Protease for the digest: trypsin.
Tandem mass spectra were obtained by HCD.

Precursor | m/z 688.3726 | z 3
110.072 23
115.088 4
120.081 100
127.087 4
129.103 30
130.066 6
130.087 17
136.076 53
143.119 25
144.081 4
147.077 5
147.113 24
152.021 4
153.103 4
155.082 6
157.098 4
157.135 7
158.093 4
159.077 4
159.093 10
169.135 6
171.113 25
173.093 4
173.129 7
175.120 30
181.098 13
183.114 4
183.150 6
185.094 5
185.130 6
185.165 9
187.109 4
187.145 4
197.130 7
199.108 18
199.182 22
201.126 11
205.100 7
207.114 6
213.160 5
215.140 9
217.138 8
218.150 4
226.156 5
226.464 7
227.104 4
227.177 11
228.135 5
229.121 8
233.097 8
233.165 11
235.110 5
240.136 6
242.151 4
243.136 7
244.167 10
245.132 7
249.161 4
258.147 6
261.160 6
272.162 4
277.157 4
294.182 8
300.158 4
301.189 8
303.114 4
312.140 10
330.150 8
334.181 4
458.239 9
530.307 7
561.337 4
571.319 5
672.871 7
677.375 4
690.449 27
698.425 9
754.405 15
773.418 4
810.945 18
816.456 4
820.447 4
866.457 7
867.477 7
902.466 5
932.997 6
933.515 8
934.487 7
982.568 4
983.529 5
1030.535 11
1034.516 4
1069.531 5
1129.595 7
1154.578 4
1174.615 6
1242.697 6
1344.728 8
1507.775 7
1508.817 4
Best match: PTMILYGIDNIRDLFGPK, 0.99
PTMs: none
Chemical formula: C95H151N23O26S
Theoretical neutral mass: 2062.0921 Da
Precursor error: +1.9 ppm
Observed mass: 2062.096 Da
Identified fragments:
imm F: 120.081
y1-H2O: 129.103
y1-NH3: 130.087
imm Y: 136.076
y1: 147.113
a2: 171.113
b2-H2O: 181.098
b2: 199.108
y2-H2O: 226.156
y2: 244.167
y3: 301.189
b3-H2O: 312.140
b3: 330.150
y9++: 530.307
y5: 561.337
y12++: 672.871
y13++: 754.405
y14++: 810.945
y15++: 867.477
y16++: 932.997
y17++: 983.529
y10: 1174.615
y12: 1344.728
y13: 1507.775